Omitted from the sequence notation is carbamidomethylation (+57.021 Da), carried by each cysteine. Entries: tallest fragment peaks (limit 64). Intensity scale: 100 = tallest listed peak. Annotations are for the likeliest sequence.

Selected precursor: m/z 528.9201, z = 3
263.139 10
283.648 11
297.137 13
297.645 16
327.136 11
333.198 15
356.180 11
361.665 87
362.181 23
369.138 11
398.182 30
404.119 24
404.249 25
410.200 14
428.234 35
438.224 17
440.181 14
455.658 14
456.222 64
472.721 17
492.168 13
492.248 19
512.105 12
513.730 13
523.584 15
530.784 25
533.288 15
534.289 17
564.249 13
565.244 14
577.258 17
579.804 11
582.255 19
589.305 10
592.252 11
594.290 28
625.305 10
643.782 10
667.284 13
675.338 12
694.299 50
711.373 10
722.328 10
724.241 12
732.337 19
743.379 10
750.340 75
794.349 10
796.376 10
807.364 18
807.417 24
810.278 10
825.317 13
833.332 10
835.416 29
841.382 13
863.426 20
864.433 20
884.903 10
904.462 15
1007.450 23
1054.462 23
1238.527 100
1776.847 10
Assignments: 1238.527 is b11; 361.665 is b6++; 750.340 is y7; 456.222 is b4-H2O; 835.416 is b7; 404.249 is y4; 807.417 is a7; 404.119 is internal GCEG; 362.181 is internal HE[Dehydrated]L; 864.433 is y8 isotope; 863.426 is y8; 732.337 is y7-H2O; 582.255 is b10-H2O++; 533.288 is y5; 722.328 is b6
Proposed peptide: M[Oxidation]VQVHE[Dehydrated]LGCEGISK (confidence 30%) / MVQVH[Oxidation]E[Dehydrated]LGCEGISK (confidence 5%)
Precursor neutral mass: 1583.738 Da

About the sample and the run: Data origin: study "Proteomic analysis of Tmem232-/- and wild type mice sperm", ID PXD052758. Taxon: Mus musculus. Recorded for this sample: material: sperm from caudal epididymis; time: 8 weeks old; multiplexed genotypes: Tmem232 knockout and wild type. Peptides were generated by digestion with trypsin. Note that the instrument was timsTOF Pro. Fragment peaks have been charge-reduced to 1+ wherever their charge could be determined.